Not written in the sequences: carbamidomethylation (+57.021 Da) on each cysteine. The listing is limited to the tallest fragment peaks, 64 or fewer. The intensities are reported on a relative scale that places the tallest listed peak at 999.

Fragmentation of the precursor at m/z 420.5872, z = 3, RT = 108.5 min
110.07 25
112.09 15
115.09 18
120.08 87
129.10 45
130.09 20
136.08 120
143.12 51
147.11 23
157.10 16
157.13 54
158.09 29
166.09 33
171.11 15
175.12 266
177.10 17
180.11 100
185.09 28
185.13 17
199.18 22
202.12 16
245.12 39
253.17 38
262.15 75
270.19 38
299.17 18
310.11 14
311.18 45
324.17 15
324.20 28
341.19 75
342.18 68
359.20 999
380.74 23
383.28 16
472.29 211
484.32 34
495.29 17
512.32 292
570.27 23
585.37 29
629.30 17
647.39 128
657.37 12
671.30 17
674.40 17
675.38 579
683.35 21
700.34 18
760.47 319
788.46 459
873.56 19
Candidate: IRLEYIIPSR
Estimated probability: 99%
Also possible: none in contention
Mods: none
Molecular formula: C58H98N16O15
Order not shown by the fragments: I1-R2
Matched peaks:
110.07 25 unassigned
112.09 15 imm R-17
115.09 18 unassigned
120.08 87 unassigned
129.10 45 unassigned
130.09 20 unassigned
136.08 120 imm Y
143.12 51 unassigned
147.11 23 unassigned
157.10 16 internal-PS-28
157.13 54 unassigned
158.09 29 y1-17
166.09 33 unassigned
171.11 15 unassigned
175.12 266 y1
177.10 17 unassigned
180.11 100 y3^2
185.09 28 internal-PS
185.13 17 unassigned
199.18 22 unassigned
202.12 16 unassigned
245.12 39 y2-17
253.17 38 b2-17
262.15 75 y2
270.19 38 b2
299.17 18 unassigned
310.11 14 unassigned
311.18 45 unassigned
324.17 15 unassigned
324.20 28 unassigned
341.19 75 y3-18
342.18 68 y3-17
359.20 999 y3
380.74 23 unassigned
383.28 16 b3
472.29 211 y4
484.32 34 a4
495.29 17 b4-17
512.32 292 b4
570.27 23 unassigned
585.37 29 y5
629.30 17 unassigned
647.39 128 a5
657.37 12 b5-18
671.30 17 unassigned
674.40 17 unassigned
675.38 579 b5
683.35 21 unassigned
700.34 18 unassigned
760.47 319 a6
788.46 459 b6
873.56 19 unassigned

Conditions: The sample: organism: microbial mat metagenome (Epsilon- and Gammaproteobacteria); material: filamentous microbial biofilm; setting: shallow-water marine gas vent, about 3 m depth; extract: total protein, Laemmli buffer and urea, in-gel trypsin digest; method: label-free nanoLC-MS/MS, C18, Q Exactive HF, data-dependent acquisition. The peptides result from digestion with trypsin.